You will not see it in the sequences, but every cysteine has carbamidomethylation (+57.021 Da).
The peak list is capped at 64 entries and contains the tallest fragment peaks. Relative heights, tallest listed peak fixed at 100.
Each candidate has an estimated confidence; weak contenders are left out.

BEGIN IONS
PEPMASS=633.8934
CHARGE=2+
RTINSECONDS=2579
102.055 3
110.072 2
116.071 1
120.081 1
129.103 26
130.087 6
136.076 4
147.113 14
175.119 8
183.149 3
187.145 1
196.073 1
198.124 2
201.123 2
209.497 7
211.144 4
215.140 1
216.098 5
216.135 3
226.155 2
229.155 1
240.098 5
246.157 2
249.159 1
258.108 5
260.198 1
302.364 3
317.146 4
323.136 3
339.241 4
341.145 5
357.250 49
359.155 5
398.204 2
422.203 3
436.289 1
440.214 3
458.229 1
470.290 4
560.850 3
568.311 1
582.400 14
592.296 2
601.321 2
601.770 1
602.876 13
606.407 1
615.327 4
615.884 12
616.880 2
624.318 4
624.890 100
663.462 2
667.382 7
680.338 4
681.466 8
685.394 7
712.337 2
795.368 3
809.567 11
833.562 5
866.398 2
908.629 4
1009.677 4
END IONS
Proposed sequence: [Acetyl]-TNTVKVPKPIK (prob. 99%)
PTMs: acetylation on the N-terminus
Elemental formula: C58H103N15O16
Theoretical neutral mass: 1265.7707 Da
Error: +1.2 ppm
Intensity explained: 72%
Neutral mass: 1265.772 Da
Assignments:
mz,ion
147.113,y1+
260.198,y2+
357.250,y3+
582.400,y5+
681.466,y6+
809.567,y7+
908.629,y8+
1009.677,y9+
258.108,b2+
359.155,b3+
458.229,b4+
685.394,b6+
560.850,b10++
129.103,y1-H2O+
130.087,y1-NH3+
339.241,y3-H2O+
240.098,b2-H2O+
341.145,b3-H2O+
440.214,b4-H2O+
568.311,b5-H2O+
667.382,b6-H2O+
116.071,a1+
624.890,p-H2O++
183.149,PI-CO internal
201.123,TV internal
211.144,PI internal
216.098,NT internal
226.155,PK internal
436.289,PKPI internal

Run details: Biological source: Homo sapiens. BT-474 cell lysates digested; full proteome fractionated by hydrophilic strong anion exchange (24 fractions) and phosphopeptides enriched and fractionated (4 fractions); LC-MS/MS on a Q Exactive. Experimental condition: material: cultured breast cancer cells. Proteins were subjected to digestion with trypsin. Fragmentation was carried out by HCD.